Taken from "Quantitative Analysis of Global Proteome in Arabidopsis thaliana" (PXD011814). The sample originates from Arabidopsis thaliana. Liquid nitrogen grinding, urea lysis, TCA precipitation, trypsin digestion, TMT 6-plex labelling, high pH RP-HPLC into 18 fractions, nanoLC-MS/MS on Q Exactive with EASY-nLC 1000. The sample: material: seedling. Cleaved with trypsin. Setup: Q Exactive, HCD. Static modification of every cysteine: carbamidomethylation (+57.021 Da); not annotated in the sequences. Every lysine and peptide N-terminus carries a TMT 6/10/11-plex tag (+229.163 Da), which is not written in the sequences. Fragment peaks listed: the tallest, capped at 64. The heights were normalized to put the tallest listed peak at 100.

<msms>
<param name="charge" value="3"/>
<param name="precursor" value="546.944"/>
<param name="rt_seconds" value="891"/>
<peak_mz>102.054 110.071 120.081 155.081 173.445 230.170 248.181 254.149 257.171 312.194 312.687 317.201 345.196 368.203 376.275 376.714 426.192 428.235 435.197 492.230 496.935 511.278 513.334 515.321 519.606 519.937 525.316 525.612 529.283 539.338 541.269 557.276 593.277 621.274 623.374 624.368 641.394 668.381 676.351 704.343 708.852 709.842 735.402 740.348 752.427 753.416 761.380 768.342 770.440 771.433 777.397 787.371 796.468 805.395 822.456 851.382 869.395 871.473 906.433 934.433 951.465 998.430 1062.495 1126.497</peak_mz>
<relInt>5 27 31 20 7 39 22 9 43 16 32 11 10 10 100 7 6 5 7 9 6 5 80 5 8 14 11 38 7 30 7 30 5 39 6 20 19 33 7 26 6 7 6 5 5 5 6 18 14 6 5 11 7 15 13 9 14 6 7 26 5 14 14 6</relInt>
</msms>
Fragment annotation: 376.275 [y1 +K], 513.334 [y2 +H], 257.171 [y2(2+)], 641.394 [y3 +Q], 770.440 [y4 +E], 871.473 [y5 +T], 345.196 [b1 +D], 492.230 [b2 +M[+15.9949]], 621.274 [b3 +E], 768.342 [b4 +F], 869.395 [b5 +T], 998.430 [b6 +E], 1126.497 [b7 +Q], 624.368 [y3-17], 312.687 [y3-17(2+)], 752.427 [y4-18], 753.416 [y4-17], 376.714 [y4-18(2+)], 428.235 [b2-64], 557.276 [b3-64], 704.343 [b4-64], 805.395 [b5-64], 851.382 [b5-18], 934.433 [b6-64], 1062.495 [b7-64], 317.201 [a1], 593.277 [a3], 740.348 [a4], 525.612 [precursor-64(3+)], 541.269 [precursor-17(3+)], 102.054 [imm(E)], 110.071 [imm(H)], 120.081 [imm(F)], 230.170 [intact tag]
Candidate: DM[+15.9949]EFTEQHK
Confidence: very strong
Bonds covered: 8 of 8
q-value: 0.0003
Order not fixed by the main ion series: none